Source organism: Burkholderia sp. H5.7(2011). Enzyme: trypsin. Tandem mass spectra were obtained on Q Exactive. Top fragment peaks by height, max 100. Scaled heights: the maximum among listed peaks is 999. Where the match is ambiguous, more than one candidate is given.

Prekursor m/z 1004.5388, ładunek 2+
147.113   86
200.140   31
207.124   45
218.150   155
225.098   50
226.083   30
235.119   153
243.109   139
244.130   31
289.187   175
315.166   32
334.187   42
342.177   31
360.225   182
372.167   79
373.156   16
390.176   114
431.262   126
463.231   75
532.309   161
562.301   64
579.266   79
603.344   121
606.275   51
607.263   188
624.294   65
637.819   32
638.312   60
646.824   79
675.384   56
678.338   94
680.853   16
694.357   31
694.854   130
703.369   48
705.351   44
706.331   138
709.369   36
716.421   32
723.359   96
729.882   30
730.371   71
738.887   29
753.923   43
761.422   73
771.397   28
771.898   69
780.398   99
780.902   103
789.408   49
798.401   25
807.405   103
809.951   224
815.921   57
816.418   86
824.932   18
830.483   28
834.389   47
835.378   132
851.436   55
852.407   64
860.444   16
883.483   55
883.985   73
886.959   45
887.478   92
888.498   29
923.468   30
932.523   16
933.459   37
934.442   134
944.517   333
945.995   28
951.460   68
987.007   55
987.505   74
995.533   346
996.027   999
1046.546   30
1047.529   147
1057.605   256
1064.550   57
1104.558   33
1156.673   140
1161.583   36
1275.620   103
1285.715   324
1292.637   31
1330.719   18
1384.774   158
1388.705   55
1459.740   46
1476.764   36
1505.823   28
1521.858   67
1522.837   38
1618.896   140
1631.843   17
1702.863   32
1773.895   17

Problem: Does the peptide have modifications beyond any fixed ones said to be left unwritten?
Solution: Modifications to report: none.

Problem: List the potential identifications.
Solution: QNFPHVEVIGGNIATAAAAK (high, 99%)

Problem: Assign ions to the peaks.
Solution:
147.113 y1
200.140 y2-H2O
207.124 int(PH-CO)
218.150 y2
225.098 b2-H2O
226.083 b2-NH3
235.119 int(PH)
243.109 b2
244.130 int(ATA)
289.187 y3
315.166 int(ATAA)
334.187 int(PHV)
342.177 int(IGGN)
360.225 y4
372.167 b3-H2O
373.156 b3-NH3
390.176 b3
431.262 y5
463.231 int(PHVE)
532.309 y6
562.301 int(PHVEV)
603.344 y7
606.275 b5-H2O
607.263 b5-NH3
624.294 b5
637.819 b12-H2O^2+
638.312 b12-NH3^2+
646.824 b12^2+
675.384 int(PHVEVI)
694.357 b13-H2O^2+
694.854 b13-NH3^2+
703.369 b13^2+
705.351 b6-H2O
706.331 b6-NH3
716.421 y8
723.359 b6
729.882 b14-H2O^2+
730.371 b14-NH3^2+
738.887 b14^2+
761.422 y16^2+
780.398 b15-H2O^2+
780.902 b15-NH3^2+
789.408 b15^2+
809.951 y17^2+
815.921 b16-H2O^2+
816.418 b16-NH3^2+
824.932 b16^2+
830.483 y9
834.389 b7-H2O
835.378 b7-NH3
851.436 b17-H2O^2+
852.407 b7
860.444 b17^2+
883.483 y18^2+
883.985 y18^2+ isotope
886.959 b18-H2O^2+
933.459 b8-H2O
934.442 b8-NH3
944.517 y11
951.460 b8
995.533 p-H2O^2+
996.027 p-NH3^2+
1046.546 b9-H2O
1047.529 b9-NH3
1057.605 y12
1064.550 b9
1104.558 b10-NH3
1156.673 y13
1161.583 b11-NH3
1275.620 b12-NH3
1285.715 y14
1292.637 b12
1384.774 y15
1388.705 b13-NH3
1459.740 b14-NH3
1476.764 b14
1521.858 y16
1618.896 y17
1631.843 b16-NH3
1702.863 b17-NH3
1773.895 b18-NH3

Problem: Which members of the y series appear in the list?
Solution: y1, y2, y3, y4, y5, y6, y7, y8, y9, y11, y12, y13, y14, y15, y16, y17 and y18.

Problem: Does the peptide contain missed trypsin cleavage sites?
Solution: There are none.